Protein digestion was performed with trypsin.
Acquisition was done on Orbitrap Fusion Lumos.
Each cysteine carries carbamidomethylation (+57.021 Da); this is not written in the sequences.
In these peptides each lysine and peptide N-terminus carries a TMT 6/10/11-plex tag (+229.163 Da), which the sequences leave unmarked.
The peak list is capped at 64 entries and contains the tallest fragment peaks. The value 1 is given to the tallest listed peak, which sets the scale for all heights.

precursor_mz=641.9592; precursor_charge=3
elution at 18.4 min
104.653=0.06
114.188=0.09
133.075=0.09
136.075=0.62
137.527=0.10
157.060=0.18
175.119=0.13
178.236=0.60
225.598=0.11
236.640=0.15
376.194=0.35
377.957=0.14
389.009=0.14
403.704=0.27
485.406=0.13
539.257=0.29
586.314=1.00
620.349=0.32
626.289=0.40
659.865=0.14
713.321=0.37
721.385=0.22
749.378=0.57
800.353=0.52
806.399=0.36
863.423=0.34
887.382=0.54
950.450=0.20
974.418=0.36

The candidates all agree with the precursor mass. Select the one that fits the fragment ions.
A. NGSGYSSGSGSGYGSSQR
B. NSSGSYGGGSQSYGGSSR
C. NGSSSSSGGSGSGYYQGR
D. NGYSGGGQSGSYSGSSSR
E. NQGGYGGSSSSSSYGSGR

Option E.

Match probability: 99%
Assignments: y1 at 175.119, y4 at 376.194, y5 at 539.257, y6 at 626.289, y7 at 713.321, y8 at 800.353, y9 at 887.382, y10 at 974.418, b4 at 586.314, b5 at 749.378, b6 at 806.399, b7 at 863.423, b8 at 950.450, a5 at 721.385, Y immonium at 136.075